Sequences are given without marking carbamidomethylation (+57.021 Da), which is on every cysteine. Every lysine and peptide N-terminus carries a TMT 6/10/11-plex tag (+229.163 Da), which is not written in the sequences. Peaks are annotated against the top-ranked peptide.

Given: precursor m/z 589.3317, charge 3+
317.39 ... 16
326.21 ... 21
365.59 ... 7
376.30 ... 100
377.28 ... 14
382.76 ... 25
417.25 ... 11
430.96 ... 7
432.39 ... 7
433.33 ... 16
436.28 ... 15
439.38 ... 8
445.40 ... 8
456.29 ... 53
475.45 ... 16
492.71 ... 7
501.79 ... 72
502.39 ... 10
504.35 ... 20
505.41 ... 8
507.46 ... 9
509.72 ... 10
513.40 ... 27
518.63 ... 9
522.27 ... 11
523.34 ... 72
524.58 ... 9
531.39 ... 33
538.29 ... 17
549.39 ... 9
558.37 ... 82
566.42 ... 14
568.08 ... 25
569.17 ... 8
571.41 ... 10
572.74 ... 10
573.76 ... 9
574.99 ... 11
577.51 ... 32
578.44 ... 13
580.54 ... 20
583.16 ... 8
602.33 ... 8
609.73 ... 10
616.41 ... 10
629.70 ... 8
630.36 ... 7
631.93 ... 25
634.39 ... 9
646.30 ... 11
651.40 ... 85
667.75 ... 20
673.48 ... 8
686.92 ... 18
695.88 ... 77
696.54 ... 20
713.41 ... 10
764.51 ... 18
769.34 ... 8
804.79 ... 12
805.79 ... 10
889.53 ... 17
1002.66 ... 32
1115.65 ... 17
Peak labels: 376.30 y1 | 523.34 y2 | 651.40 y3 | 326.21 y3++ | 764.51 y4 | 382.76 y4++ | 439.38 y5++ | 432.39 b2 | 531.39 b3 | 365.59 b5++ | 889.53 b6 | 445.40 b6++ | 1002.66 b7 | 501.79 b7++ | 1115.65 b8 | 558.37 b8++ | 695.88 b10++ | 634.39 y3-NH3 | 513.40 b3-H2O | 436.28 b6-H2O++ | 492.71 b7-H2O++ | 549.39 b8-H2O++ | 686.92 b10-H2O++ | 377.28 y1 isotope
Candidate sequences:
1. MAVPTCLLQM[Oxidation]K 99%
Modified residues: oxidation on M10 | Monoisotopic mass: 1764.9706 Da | Precursor error: +1.5 ppm | Intensity explained: 59% | Cleavages seen: 8 of 10 | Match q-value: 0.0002 | Neutral mass: 1764.973 Da | Order not shown by the fragments: M1-A2, P4-T5

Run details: Biological source: Homo sapiens. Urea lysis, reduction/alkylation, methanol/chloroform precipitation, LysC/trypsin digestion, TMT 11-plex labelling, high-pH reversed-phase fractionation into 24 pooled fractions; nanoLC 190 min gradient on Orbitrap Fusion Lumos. Sample conditions: run type: fraction series; strain: Jurkat; material: cells; health: T-cell acute lymphoblastic leukemia cell line; time: 4 hours; tmt channels: vehicle (DMSO) x3, ALV1 1 µM, ALV2 1 µM; fraction: 16. Proteins were proteolysed with trypsin. Fragmentation: CID; instrument: Orbitrap Fusion Lumos. Fragment masses are of low resolution, good to about 0.5 m/z.